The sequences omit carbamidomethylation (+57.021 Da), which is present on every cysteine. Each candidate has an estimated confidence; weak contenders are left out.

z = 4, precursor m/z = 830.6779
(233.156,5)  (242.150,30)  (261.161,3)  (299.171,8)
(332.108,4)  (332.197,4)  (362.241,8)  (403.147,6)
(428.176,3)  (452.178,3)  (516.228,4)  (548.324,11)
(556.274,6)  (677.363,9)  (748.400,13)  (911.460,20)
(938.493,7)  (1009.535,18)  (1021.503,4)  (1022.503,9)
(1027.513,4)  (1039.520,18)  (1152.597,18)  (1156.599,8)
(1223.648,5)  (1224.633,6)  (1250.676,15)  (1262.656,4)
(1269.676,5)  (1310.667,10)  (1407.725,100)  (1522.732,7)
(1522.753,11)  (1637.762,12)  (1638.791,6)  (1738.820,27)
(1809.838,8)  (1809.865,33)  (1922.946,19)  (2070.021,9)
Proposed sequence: IQGPDASKPTLAAFLATDDPSALQYAEWSKK
Posterior probability: 99%
Mods: none
Mass error: +1.6 ppm
Bonds covered: 18 of 30
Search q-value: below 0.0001
From protein: Methylenetetrahydrofolate dehydrogenase [NAD(+)] (SMACR_00239, A0A8S9A912)
Residues: 77-107
Species: Sordaria macrospora
Neutral mass: 3318.682 Da
Order not fixed by the main ion series: I1-Q2, P4-A13, S29-K31
Interpreted peaks: [(1407.725, "y12"), (1809.865, "y16"), (242.150, "b2"), (1738.820, "y15"), (911.460, "y7"), (1922.946, "y17"), (1039.520, "y8"), (1152.597, "y9"), (1250.676, "b13"), (748.400, "y6"), (1637.762, "y14"), (1522.753, "y13"), (548.324, "y4"), (1310.667, "y11"), (677.363, "y5"), (1022.503, "y8-NH3"), (2070.021, "y18"), (299.171, "b3"), (362.241, "y3"), (403.147, "int. ATDD"), (1223.648, "y10"), (332.108, "int. TDD"), (1021.503, "y8-H2O"), (332.197, "int. AFL"), (261.161, "int. FL")]

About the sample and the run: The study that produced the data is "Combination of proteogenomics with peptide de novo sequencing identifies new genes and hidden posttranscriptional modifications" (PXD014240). Material from Sordaria macrospora was analysed. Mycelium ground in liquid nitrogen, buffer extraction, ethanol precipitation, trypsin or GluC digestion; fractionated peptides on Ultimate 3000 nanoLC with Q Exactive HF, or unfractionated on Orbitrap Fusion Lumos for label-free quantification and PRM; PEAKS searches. The peptides result from digestion with trypsin.